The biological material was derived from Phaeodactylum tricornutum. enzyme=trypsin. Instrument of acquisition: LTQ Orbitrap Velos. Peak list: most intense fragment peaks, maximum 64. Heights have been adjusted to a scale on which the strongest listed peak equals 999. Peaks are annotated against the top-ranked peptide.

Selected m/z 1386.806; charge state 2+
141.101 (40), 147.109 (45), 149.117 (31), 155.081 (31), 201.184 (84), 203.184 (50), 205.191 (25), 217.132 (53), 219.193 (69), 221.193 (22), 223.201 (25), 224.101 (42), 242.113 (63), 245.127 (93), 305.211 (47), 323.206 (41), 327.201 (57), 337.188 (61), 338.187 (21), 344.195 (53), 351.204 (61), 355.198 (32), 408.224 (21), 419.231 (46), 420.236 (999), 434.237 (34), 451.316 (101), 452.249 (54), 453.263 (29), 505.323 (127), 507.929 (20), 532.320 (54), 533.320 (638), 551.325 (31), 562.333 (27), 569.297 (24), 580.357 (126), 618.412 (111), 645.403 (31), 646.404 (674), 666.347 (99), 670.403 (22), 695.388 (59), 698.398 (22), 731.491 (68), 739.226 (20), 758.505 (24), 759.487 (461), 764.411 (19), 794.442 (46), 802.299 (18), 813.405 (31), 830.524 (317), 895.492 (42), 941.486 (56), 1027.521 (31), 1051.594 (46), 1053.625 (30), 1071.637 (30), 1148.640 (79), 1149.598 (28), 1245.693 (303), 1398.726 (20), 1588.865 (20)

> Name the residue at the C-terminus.
That is lysine (K).

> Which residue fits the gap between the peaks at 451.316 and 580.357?
The residue matching the gap of 129.041 is glutamate (E), residue mass 129.043.

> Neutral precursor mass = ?
2771.597 Da, calculated as (m/z − 1.00728) × 2.

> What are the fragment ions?
451.316 y1 | 580.357 y2 | 695.388 y3 | 895.492 y5 | 1051.594 y7 | 1148.640 y8 | 1245.693 y9 | 420.236 b1 | 533.320 b2 | 646.404 b3 | 759.487 b4 | 830.524 b5 | 1071.637 b8 | 1053.625 b8-H2O | 505.323 a2 | 618.412 a3 | 731.491 a4 | 155.081 internal PG | 217.132 internal PF-CO | 224.101 internal PGS-H2O | 242.113 internal PGS | 245.127 internal PF | 344.195 internal PFV | 355.198 internal PGSI | 452.249 internal PGSIP | 305.211 whole tag

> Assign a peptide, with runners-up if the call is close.
[iTRAQ8plex]-DIILAPGSIPFVPPGVTVDEK[iTRAQ8plex]
ID confidence: near certain
Alternative assignments: none

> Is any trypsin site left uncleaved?
Zero.